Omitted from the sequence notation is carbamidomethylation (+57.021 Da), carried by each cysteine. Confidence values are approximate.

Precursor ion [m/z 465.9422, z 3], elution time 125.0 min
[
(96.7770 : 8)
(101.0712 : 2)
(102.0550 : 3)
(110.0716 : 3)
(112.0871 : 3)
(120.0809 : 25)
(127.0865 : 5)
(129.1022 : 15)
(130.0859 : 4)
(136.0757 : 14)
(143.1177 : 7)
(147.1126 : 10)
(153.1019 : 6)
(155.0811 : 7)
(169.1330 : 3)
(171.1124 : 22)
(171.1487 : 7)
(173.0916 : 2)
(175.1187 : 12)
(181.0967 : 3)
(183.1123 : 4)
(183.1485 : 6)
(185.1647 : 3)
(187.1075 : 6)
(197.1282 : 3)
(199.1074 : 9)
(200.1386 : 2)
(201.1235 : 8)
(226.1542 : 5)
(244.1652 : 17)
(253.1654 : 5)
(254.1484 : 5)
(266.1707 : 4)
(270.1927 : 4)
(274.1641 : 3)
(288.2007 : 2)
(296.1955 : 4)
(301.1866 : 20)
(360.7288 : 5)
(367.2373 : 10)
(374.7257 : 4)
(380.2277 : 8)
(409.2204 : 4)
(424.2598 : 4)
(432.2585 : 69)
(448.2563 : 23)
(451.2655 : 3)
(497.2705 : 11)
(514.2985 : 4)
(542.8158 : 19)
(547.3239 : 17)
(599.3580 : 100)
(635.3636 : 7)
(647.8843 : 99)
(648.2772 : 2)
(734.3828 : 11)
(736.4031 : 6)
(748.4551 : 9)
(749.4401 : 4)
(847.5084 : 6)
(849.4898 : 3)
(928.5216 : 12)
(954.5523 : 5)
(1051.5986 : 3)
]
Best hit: TPLRPGGGIVFGPK
Probability: 0.99
Formula: C65H106N18O16
Precursor error: +1.0 ppm
Intensity explained: 70%
Bonds covered: 10 of 13
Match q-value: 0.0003
Ions assigned: 112.0871 = imm. R-NH3 | 120.0809 = imm. F | 127.0865 = internal PG-CO | 129.1022 = y1-H2O | 130.0859 = y1-NH3 | 147.1126 = y1 | 155.0811 = internal PG | 171.1124 = a2 | 181.0967 = b2-H2O | 199.1074 = b2 | 226.1542 = y2-H2O | 244.1652 = y2 | 270.1927 = internal LR | 274.1641 = y5++ | 301.1866 = y3 | 432.2585 = y13+++ | 448.2563 = y4 | 451.2655 = b4-NH3 | 542.8158 = y11++ | 547.3239 = y5 | 599.3580 = y12++ | 647.8843 = y13++ | 736.4031 = b8 | 849.4898 = b9 | 928.5216 = y10

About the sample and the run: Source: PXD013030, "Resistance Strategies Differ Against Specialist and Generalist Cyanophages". Sample conditions: organism: Synechococcus; treatment: cyanophage infection. The proteins underwent trypsin digestion. Measured on Q Exactive (HCD).